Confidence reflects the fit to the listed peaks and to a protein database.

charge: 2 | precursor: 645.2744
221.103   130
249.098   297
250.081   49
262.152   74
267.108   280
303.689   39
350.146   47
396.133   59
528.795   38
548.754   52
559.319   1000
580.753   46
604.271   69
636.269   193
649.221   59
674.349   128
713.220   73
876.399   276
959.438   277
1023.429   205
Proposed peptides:
#1 EHM[Oxidation]SDDPSISR - 0.99
PTMs: oxidation on M3
Chemical formula: C50H80N16O22S
Calculated monoisotopic mass: 1288.5354 Da
Precursor error: -0.9 ppm
Cleavages seen: 6 of 10
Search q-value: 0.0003
From protein: Peptidase S10, serine carboxypeptidase (RAM_42055, A0A9R0P5T1)
Residues: 355-365
Stretches of unproven order: S4-D5, P7-I9, S10-R11
Peak labels:
b2-H2O: 249.098
y2: 262.152
b2: 267.108
b3-CH4SO: 350.146
b3-H2O: 396.133
y10-CH4SO++: 548.754
y5: 559.319
y10++: 580.753
p-H2O++: 636.269
y6: 674.349
b6-H2O: 713.220
y8: 876.399
y9-CH4SO: 959.438
y9: 1023.429

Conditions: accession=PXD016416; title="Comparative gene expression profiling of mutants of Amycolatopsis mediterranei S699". Sample organism: Amycolatopsis mediterranei S699. Proteome profiling compares wild type Amycolatopsis mediterranei S699 with the mutant DCO#34, which produces 24-desmethylrifamycin B, at 42 h and 96 h of growth to study how rifamycin and its analog are made. A strain that does not produce the analog serves as negative control. Sample conditions: material: cells. Peptides were produced with trypsin as the protease. Spectra were acquired on Q Exactive.